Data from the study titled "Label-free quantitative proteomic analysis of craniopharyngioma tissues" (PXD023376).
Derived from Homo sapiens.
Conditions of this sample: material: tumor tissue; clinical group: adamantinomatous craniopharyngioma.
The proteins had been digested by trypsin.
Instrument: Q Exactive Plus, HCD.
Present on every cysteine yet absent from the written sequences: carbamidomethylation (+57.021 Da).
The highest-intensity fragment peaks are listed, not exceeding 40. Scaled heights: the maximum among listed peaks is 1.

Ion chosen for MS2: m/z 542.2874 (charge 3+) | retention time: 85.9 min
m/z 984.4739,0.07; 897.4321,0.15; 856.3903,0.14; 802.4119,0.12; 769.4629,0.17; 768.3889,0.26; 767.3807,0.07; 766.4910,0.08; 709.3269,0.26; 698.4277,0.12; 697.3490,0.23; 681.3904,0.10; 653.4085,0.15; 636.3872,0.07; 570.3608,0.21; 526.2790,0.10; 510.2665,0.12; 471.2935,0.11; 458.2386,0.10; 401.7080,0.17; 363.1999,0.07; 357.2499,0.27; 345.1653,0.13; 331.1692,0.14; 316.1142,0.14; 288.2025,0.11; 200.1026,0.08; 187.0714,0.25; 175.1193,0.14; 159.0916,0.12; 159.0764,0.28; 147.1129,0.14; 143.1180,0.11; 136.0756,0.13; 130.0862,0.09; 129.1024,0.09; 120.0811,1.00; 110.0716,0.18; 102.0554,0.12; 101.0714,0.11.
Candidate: GQHLSDAFAQVNPLK (99%)
PTMs: none
Monoisotopic mass: 1623.8369 Da
Error: +2.1 ppm
Intensity explained: 53%
Organism: Homo sapiens
Neutral mass: 1623.840 Da
Order not shown by the fragments: G1-A7, A9-Q10, P13-L14
Peak annotations:
101.0714 Q immonium
110.0716 H immonium
120.0811 F immonium
129.1024 y1-H2O
130.0862 y1-NH3
147.1129 y1
159.0764 internal DA-CO
187.0714 internal DA
200.1026 internal AQ
357.2499 y3
471.2935 y4
570.3608 y5
681.3904 y6-NH3
709.3269 b7
769.4629 y7
856.3903 b8